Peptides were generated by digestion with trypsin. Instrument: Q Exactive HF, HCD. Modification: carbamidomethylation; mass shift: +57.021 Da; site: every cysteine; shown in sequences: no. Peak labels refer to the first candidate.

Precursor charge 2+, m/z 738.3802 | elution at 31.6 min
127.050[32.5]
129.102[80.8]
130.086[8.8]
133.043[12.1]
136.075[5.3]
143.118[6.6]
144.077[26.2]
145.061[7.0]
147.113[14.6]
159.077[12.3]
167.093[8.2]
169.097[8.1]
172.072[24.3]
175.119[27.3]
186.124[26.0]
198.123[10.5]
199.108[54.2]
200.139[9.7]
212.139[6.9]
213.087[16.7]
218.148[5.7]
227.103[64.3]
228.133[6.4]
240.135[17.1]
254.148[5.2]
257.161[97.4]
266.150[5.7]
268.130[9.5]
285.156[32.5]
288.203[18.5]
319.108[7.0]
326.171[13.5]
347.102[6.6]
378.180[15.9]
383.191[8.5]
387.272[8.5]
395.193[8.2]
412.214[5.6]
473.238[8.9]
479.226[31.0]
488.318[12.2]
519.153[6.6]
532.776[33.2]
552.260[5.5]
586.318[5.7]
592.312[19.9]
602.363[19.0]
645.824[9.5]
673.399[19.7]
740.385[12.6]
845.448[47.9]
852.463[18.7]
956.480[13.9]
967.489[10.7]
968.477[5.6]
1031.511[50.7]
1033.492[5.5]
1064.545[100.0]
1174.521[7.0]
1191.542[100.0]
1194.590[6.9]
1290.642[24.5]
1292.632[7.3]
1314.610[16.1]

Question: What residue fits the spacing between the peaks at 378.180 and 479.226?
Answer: The two peaks differ by 101.046; this matches threonine (T), residue mass 101.048.

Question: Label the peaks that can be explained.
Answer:
147.113  y1 +K
218.148  y2 +A
378.180  y3 +C
479.226  y4 +T
592.312  y5 +L
852.463  y7 +IF
967.489  y8 +D
1064.545  y9 +P
532.776  y9^2
1290.642  y11 +PE
645.824  y11^2
186.124  b2 +GK
412.214  b4 +PE
129.102  y1-H2O
130.086  y1-NH3
200.139  y2-H2O
169.097  b2-NH3
266.150  b3-NH3
395.193  b4-NH3
326.171  int. PDI
473.238  int. PDIF
133.043  imm(C(cam))

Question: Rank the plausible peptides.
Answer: GKPEPDIFLTCAK (confidence 99%)

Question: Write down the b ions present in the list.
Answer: b2 and b4.

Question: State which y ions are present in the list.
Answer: y1, y2, y3, y4, y5, y7, y8, y9 and y11.